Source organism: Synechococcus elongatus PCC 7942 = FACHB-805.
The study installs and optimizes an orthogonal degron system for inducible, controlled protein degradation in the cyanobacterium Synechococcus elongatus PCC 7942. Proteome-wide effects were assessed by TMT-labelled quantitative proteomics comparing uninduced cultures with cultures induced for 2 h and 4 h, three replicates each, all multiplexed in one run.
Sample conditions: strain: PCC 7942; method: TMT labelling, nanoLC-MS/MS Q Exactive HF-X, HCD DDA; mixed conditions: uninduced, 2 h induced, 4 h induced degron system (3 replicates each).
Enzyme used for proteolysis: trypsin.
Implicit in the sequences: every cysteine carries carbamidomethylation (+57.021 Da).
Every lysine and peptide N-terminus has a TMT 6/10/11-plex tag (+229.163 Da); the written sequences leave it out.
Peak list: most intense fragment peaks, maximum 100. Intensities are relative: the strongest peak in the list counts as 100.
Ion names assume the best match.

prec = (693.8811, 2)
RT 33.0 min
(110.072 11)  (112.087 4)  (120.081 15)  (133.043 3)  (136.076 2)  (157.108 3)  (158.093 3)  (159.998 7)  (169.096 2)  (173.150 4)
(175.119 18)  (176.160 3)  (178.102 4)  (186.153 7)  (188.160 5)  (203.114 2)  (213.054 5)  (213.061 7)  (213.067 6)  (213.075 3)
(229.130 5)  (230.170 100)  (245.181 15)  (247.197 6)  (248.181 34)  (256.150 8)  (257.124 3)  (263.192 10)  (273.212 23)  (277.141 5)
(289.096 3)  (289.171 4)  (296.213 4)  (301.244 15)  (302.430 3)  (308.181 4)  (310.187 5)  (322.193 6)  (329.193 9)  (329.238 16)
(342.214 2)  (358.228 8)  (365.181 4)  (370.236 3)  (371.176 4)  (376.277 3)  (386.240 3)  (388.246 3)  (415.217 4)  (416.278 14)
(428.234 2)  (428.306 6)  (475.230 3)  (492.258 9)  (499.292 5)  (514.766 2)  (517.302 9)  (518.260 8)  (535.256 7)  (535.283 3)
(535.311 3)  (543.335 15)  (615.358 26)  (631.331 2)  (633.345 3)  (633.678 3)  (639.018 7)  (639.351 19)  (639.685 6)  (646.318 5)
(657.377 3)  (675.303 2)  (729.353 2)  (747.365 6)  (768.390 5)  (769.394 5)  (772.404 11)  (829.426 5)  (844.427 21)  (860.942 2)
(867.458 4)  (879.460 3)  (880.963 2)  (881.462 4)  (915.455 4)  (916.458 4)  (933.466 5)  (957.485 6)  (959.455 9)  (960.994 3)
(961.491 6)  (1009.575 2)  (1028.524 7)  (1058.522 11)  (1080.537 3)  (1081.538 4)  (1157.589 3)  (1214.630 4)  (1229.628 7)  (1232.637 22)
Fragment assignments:
ion	m/z
y1 +R	175.119
y6	615.358
y6++	308.181
y9 +GGD	844.427
y10 +D	959.455
y11 +V	1058.522
b1 +V	329.238
b2 +V	428.306
b3 +D	543.335
b5 +GG	657.377
b6 +D	772.404
b7 +G	829.426
b8 +Q	957.485
b9 +A	1028.524
y1-H2O	157.108
y1-NH3	158.093
y2-NH3	229.130
y3-NH3	342.214
y8-H2O	769.394
a1	301.244
int(GQA)	257.124
imm. R-NH3	112.087
cleaved tag	230.170
Proposed peptides:
  VVDGGDGQALAR	confident, 99%
PTMs: only the fixed ones
Chemical formula: C55[13C]4H100N17[15N]O20
Calculated mass: 1385.7466 Da
Precursor mass error: +0.8 ppm
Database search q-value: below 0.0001
Source protein: Band 7 protein (SEA0026, Q54705)
Neutral mass: 1385.748 Da
Residues whose order the peaks leave open: L10-A11
Further peaks fit a co-eluting peptide: QCQTVSFIVHRPGRY/3 at m/z 693.04, with y4 492.258, b2 518.260, b3 646.318, b4 747.365, b6 933.466, b7 1080.537